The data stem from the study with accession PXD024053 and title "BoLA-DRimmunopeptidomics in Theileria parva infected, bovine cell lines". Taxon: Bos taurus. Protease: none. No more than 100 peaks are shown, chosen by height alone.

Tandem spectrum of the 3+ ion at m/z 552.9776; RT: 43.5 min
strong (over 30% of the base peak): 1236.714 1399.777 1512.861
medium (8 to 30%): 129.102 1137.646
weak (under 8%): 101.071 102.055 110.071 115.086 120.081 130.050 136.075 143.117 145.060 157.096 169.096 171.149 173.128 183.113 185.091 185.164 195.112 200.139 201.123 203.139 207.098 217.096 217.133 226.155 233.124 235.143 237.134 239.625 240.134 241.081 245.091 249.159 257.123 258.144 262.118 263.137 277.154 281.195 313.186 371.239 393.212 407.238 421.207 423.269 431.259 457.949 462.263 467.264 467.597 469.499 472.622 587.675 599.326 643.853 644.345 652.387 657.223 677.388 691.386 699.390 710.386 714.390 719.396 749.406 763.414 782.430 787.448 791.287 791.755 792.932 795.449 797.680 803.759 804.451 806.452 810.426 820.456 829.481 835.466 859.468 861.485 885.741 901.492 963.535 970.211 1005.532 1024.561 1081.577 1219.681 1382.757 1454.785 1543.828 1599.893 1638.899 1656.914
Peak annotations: 203.139 = y2 | 652.387 = y6 | 462.263 = y8^2 | 1024.561 = y9 | 1137.646 = y10 | 1236.714 = y11 | 1399.777 = y12 | 467.264 = y12^3 | 1512.861 = y13 | 1599.893 = y14 | 145.060 = b2 | 258.144 = b3 | 421.207 = b4 | 1005.532 = b9 | 1454.785 = b13 | 763.414 = b14^2 | 749.406 = y7-H2O | 1219.681 = y11-NH3 | 1382.757 = y12-NH3 | 691.386 = y12-H2O^2 | 240.134 = b3-H2O | 393.212 = a4 | 1656.914 = precursor | 173.128 = internal-SL-CO | 183.113 = internal-SL-H2O | 201.123 = internal-SL | 235.143 = internal-YV-CO | 237.134 = internal-VH | 249.159 = internal-LY-CO | 263.137 = internal-YV | 277.154 = internal-LY | 371.239 = internal-LTR | 110.071 = imm. H | 136.075 = imm. Y | 467.597 = y12^3 M+1
Likeliest peptide: GSLYVLTRDGRVHAL [near certain]
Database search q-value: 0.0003; Source protein: Vacuolar protein sorting-associated protein 11 homolog (VPS11, Q24K07); Species: Bos taurus; Precursor neutral mass: 1655.911 Da; Order taken from the database: R8-D9, G10-H13